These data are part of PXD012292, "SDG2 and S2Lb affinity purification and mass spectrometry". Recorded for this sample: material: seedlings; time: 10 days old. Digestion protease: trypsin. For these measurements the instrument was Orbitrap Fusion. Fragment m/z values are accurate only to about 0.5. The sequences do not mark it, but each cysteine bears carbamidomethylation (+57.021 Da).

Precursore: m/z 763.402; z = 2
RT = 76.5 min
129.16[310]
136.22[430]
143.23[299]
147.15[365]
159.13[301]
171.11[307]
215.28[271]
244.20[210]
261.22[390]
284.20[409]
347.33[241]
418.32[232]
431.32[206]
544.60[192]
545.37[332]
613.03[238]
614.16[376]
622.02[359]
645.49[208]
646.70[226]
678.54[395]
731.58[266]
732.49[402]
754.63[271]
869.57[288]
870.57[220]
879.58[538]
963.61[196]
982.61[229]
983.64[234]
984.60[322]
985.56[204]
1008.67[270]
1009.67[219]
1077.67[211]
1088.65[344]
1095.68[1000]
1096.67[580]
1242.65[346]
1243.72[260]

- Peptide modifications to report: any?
  Yes. What should be reported: oxidation on M4.

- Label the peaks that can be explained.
  147.15 is y1 +K | 347.33 is y3 +SL | 418.32 is y4 +A | 645.49 is y6 +NL | 732.49 is y7 +S | 879.58 is y8 +F | 1008.67 is y9 +E | 1095.68 is y10 +S | 1242.65 is y11 +M(ox) | 622.02 is y11^2+ | 678.54 is y12^2+ +L | 171.11 is b2 +GI | 284.20 is b3 +L | 431.32 is b4 +M(ox) | 129.16 is y1-H2O | 1077.67 is y10-H2O | 613.03 is y11-H2O^2+ | 143.23 is a2 | 754.63 is parent-H2O^2+ | 1009.67 is y9 isotope | 1096.67 is y10 isotope | 1243.72 is y11 isotope

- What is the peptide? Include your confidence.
  GILM(ox)SEFSNLASLK
Certainty: 0.99
Close rivals: n/a

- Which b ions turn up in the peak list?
  b2, b3 and b4.

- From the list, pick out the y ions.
  y1, y3, y4, y6, y7, y8, y9, y10, y11 and y12.